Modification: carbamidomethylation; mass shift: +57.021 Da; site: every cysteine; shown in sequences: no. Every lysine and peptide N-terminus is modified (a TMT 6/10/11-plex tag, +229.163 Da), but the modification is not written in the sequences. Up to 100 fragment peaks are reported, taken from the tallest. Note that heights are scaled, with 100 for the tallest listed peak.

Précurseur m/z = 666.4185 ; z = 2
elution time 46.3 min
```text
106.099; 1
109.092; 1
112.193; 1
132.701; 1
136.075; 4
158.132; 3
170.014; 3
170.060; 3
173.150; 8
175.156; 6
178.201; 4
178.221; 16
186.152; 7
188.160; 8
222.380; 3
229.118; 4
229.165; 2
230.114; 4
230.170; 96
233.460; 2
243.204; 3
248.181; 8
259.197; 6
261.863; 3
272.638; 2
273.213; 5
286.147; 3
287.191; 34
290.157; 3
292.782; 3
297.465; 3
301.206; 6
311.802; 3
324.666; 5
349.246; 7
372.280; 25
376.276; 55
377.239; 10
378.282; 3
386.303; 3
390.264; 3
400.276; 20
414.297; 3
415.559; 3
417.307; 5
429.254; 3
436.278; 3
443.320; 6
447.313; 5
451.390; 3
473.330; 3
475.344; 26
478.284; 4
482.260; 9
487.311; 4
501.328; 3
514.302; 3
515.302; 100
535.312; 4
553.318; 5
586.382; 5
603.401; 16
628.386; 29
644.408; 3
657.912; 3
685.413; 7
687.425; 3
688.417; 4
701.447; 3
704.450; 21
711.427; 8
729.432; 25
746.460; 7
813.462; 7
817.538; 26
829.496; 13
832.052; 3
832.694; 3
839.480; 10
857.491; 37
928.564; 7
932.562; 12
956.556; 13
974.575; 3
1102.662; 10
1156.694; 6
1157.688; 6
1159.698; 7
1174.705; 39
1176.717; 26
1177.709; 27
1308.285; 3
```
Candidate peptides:
1. GIDLTQVK [99%]
Modifications: only the fixed ones
Elemental formula: C54[13C]8H108N12[15N]2O17
Error: -0.1 ppm
Cleavages seen: 7 of 7
Organism: Mus musculus
Fragment ions:
376.276 y1+
475.344 y2+
603.401 y3+
704.450 y4+
817.538 y5+
932.562 y6+
287.191 b1+
400.276 b2+
515.302 b3+
628.386 b4+
729.432 b5+
857.491 b6+
956.556 b7+
687.425 y4-NH3+
711.427 b5-H2O+
839.480 b6-H2O+
259.197 a1+
372.280 a2+
487.311 a3+
829.496 a6+
928.564 a7+
657.912 p-NH3++
229.118 int. ID
230.114 int. TQ
230.170 intact tag

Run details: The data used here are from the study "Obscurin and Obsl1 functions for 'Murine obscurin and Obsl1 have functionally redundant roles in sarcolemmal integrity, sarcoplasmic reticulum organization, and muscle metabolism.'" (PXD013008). The sample derives from Mus musculus. Experimental condition: run type: fraction series; material: tibialis anterior muscle. The protease here was trypsin. Setup: LTQ Orbitrap Elite, HCD.